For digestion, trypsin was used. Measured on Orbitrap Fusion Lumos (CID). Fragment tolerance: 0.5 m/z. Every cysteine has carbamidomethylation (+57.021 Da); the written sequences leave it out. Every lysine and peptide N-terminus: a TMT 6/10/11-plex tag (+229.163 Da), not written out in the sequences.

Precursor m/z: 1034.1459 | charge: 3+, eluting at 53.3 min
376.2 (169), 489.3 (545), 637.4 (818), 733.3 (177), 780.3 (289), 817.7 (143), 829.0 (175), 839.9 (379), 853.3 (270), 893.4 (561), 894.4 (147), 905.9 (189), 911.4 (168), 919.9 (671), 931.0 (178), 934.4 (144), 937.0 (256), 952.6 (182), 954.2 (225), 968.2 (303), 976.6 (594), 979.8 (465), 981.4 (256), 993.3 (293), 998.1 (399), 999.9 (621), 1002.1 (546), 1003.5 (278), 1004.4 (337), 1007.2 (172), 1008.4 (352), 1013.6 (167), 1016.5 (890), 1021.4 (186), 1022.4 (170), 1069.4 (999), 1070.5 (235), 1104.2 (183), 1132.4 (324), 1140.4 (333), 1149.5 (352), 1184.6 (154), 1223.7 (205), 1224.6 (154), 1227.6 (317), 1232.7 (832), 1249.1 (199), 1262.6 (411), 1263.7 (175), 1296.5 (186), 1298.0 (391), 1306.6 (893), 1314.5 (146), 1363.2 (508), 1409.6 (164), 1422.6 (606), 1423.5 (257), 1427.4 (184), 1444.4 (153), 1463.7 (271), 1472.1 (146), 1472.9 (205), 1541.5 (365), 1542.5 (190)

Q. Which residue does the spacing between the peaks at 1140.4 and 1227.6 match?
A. That is a gap of 87.2, so it matches serine (S) (residue mass 87.0).

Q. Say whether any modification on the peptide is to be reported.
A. No modifications to list.

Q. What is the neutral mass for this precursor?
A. The m/z less the proton mass (1.00728), all multiplied by 3, is 3099.416 Da.

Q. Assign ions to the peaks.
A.
y1 376.2
y2 489.3
y4 733.3
y5 893.4
y6 1021.4
y7 1149.5
y8 1262.6
y9 1422.6
y10^2 780.3
y14^2 981.4
y15^2 1016.5
y19^2 1232.7
b3 637.4
b5 853.3
b7 1069.4
b8 1140.4
b9 1227.6
b10 1314.5
b12 1541.5
b13^2 839.9
b14^2 919.9
b15^2 976.6
b18^2 1184.6
b19^2 1249.1
b20^2 1306.6
b21^2 1363.2
y6-H2O 1003.5
y19-H2O^2 1223.7
b10-H2O 1296.5
b11-H2O 1409.6
y5 13C 894.4
b7 13C 1070.5
y8 13C 1263.7
y9 13C 1423.5
b12 13C 1542.5

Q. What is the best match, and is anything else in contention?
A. EYDSETDASSLNHCLQQCEDLK
Confidence: 99%
Runners-up: none close

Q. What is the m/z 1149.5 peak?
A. The ion y7 gives the peak at m/z 1149.5; it corresponds to the last 7 residues (QQCEDLK), charge 1+.